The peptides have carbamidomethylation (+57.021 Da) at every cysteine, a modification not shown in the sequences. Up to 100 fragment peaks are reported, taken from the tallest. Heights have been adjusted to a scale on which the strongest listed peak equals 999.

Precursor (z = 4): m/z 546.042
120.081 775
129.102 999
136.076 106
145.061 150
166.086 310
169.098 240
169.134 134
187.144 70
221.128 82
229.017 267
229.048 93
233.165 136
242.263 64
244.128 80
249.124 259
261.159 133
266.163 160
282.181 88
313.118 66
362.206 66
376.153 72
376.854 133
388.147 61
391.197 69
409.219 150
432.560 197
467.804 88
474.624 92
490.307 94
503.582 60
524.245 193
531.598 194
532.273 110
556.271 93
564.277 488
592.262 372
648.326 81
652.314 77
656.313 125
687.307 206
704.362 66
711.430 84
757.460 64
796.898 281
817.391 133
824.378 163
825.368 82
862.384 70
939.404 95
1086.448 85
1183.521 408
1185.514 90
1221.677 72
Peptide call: KTFIVPAIKPFDHYDFSR
Match confidence: confident
Lower-ranked matches: none in contention
Mods: none
Share of listed intensity explained: 39%
Cleavages seen: 11 of 17
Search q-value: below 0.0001
Organism: Homo sapiens
Measured neutral mass: 2180.139 Da
Order taken from the database: K1-I4, P6-A7, F16-R18
Fragment assignments: 120.081: immonium F, 1183.521: y9, 592.262: y9²⁺, 796.898: y13²⁺, 687.307: y5, 531.598: y13³⁺, 524.245: y4, 824.378: y6, 409.219: y3, 656.313: y10²⁺, 136.076: immonium Y, 939.404: y7, 490.307: b4, 282.181: int. PAI, 1086.448: y8, 362.206: int. TFI, 757.460: b7

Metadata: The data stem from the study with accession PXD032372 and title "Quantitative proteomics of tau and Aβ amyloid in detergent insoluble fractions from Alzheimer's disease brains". Sample: Homo sapiens. Experimental condition: material: frontal cortex; clinical group: Alzheimer's disease. The proteins had been digested by trypsin. The mass spectrometer used was Orbitrap Eclipse, with HCD as the fragmentation method.